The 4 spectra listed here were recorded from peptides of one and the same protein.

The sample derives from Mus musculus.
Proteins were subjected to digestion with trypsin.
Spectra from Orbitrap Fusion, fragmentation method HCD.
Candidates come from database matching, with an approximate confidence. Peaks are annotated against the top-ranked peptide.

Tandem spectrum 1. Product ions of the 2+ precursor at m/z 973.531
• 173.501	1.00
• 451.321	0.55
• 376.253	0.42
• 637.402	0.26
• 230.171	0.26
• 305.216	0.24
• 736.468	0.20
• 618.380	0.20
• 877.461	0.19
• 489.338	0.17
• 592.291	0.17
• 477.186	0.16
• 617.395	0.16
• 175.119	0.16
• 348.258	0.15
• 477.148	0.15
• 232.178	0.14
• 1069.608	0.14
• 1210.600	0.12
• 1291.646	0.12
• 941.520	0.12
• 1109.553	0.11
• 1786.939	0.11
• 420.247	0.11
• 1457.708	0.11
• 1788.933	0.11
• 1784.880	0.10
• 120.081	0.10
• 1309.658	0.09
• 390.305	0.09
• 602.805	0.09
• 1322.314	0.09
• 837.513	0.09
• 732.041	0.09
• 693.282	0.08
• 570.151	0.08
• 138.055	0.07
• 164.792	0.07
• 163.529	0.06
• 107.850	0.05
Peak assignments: 451.321: y1 | 637.402: y2 | 736.468: y3 | 837.513: y4 | 1069.608: y6 | 376.253: b1 | 489.338: b2 | 618.380: b3 | 877.461: b6 | 1109.553: b8 | 1210.600: b9 | 1309.658: b10 | 1291.646: b10-H2O | 348.258: a1 | 305.216: tag ion
Interpretation: (tmtpro)-ALESGDMTTVWK(tmtpro)
Estimated confidence: 99%

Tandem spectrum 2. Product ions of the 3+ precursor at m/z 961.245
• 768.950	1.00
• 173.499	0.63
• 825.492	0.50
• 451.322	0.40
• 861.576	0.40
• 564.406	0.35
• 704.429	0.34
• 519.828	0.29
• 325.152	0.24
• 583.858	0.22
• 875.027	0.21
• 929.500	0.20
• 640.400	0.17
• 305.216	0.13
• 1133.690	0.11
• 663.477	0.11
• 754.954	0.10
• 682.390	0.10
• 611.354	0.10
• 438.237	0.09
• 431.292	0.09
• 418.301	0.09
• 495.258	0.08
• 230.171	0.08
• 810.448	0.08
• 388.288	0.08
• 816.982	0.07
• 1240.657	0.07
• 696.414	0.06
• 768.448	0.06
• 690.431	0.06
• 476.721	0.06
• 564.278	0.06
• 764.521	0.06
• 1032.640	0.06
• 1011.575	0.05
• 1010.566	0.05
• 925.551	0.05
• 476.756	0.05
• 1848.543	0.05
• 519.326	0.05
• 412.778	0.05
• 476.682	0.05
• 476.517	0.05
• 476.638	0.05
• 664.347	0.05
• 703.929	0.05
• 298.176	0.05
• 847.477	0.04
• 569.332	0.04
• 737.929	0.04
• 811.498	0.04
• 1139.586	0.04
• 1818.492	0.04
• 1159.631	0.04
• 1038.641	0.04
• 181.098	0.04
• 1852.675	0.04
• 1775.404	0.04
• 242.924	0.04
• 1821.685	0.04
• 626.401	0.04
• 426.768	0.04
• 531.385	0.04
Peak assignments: 451.322: y1 | 564.406: y2 | 663.477: y3 | 764.521: y4 | 861.576: y5 | 431.292: y5^2 | 1032.640: y7 | 1133.690: y8 | 412.778: b2^2 | 1038.641: b4 | 519.828: b4^2 | 583.858: b5^2 | 640.400: b6^2 | 704.429: b7^2 | 768.950: b8^2 | 825.492: b9^2 | 875.027: b10^2 | 925.551: b11^2 | 816.982: b9-NH3^2 | 298.176: internal-PTV | 305.216: tag ion
Interpretation: (tmtpro)-SK(tmtpro)VDQIQEIVTGNPTVIK(tmtpro)
Estimated confidence: 99%

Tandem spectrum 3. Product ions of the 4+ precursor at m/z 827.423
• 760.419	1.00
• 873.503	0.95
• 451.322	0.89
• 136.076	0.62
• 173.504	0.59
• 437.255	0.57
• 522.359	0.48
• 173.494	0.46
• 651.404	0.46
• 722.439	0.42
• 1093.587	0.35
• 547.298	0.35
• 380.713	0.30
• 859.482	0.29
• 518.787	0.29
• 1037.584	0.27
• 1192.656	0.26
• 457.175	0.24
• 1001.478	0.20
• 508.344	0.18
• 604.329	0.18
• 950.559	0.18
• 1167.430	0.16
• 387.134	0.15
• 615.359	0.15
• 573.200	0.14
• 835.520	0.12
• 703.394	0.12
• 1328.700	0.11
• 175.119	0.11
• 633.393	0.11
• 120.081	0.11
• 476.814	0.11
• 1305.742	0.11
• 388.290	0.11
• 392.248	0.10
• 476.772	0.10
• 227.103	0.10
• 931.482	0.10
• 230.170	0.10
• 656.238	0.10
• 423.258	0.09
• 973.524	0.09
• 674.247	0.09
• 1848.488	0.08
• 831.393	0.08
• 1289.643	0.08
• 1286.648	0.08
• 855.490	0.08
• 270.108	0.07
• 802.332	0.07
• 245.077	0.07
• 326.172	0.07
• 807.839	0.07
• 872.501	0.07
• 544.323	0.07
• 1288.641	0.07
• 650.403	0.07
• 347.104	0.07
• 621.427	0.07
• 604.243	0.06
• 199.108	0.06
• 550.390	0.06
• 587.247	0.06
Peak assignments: 451.322: y1 | 522.359: y2 | 651.404: y3 | 722.439: y4 | 835.520: y5 | 950.559: y6 | 1037.584: y7 | 1328.700: y9 | 1001.478: y15^2 | 392.248: b1 | 604.329: b3 | 703.394: b4 | 760.419: b5 | 873.503: b6 | 1093.587: b8 | 1192.656: b9 | 1305.742: b10 | 633.393: y3-H2O | 855.490: b6-H2O | 199.108: internal-PE-CO | 227.103: internal-PE | 347.104: internal-EC(cam)G | 387.134: internal-PEC(cam) | 573.200: internal-PEC(cam)GE | 674.247: internal-PEC(cam)GET | 136.076: imm Y
Interpretation: (tmtpro)-SPDVGLYGVIPEC(cam)GETYQSDLAEAK(tmtpro)
Estimated confidence: 99%

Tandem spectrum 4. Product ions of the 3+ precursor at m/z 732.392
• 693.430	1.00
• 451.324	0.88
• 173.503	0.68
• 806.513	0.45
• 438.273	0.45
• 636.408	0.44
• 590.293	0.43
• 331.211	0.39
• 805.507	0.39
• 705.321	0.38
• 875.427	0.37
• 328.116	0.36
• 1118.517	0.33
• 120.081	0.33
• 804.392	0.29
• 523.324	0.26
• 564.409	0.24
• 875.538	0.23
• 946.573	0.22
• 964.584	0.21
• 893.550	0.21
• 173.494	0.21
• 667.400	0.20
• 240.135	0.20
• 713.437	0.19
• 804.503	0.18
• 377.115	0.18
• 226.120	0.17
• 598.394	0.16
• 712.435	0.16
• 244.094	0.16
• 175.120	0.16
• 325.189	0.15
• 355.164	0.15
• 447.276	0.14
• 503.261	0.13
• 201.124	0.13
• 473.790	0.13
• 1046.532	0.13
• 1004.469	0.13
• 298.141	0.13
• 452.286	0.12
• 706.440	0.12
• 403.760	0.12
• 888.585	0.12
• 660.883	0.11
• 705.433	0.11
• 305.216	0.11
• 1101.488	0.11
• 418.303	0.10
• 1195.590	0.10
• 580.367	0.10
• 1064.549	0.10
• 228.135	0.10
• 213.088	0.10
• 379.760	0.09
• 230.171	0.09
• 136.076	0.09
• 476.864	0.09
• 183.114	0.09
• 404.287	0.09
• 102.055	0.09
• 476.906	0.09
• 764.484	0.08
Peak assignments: 175.120: y1 | 331.211: y3 | 503.261: y5 | 590.293: y6 | 705.321: y7 | 804.392: y8 | 875.427: y9 | 1004.469: y10 | 1118.517: y11 | 452.286: b1 | 523.324: b2 | 636.408: b3 | 693.430: b4 | 806.513: b5 | 893.550: b6 | 964.584: b7 | 1101.488: y11-NH3 | 875.538: b6-H2O | 946.573: b7-H2O | 183.114: internal-IS-H2O | 201.124: internal-IS | 228.135: internal-IN | 244.094: internal-NE | 102.055: imm E | 120.081: imm F | 305.216: tag ion
Interpretation: (tmtpro)-FALGISAINEAVDSGDVGR
Estimated confidence: 99%

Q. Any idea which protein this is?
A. Ras GTPase-activating-like protein IQGAP1 (Iqgap1, Q9JKF1).